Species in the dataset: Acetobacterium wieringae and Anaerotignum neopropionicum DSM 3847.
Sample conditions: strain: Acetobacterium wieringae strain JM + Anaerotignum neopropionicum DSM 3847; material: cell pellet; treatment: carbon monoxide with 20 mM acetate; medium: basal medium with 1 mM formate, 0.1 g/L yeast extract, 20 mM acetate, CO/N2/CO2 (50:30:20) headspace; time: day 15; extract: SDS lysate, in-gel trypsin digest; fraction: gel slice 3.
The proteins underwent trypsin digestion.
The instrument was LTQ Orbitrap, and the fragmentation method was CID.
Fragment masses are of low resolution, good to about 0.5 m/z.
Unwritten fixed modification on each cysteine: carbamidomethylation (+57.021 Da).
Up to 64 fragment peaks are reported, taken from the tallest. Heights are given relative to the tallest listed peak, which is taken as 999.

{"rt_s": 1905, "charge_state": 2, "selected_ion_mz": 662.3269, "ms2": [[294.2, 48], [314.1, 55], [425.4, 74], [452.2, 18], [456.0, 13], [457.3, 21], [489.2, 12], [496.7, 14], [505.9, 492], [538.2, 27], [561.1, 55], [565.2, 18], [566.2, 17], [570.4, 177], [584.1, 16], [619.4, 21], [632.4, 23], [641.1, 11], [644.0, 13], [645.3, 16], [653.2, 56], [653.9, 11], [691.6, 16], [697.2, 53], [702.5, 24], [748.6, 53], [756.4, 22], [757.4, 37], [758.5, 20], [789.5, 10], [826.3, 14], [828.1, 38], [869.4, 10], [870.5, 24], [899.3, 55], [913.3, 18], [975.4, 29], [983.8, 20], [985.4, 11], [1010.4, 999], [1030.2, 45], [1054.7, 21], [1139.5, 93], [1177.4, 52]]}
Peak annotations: 294.2: y2; 314.1: b3; 457.3: y7^2; 505.9: y8^2; 538.2: y4; 570.4: y9^2; 653.2: parent-H2O^2; 899.3: b8; 1010.4: y8; 1030.2: b9; 1139.5: y9; 1177.4: b10
Suggested sequence: ALEPSCQIMFK (almost certain, 99%)
Elemental formula: C58H94N14O17S2; Precursor mass error: +2.2 ppm; Intensity explained: 74%; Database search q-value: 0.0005; Measured neutral mass: 1322.639 Da; Order not shown by the fragments: A1-L2, S5-Q7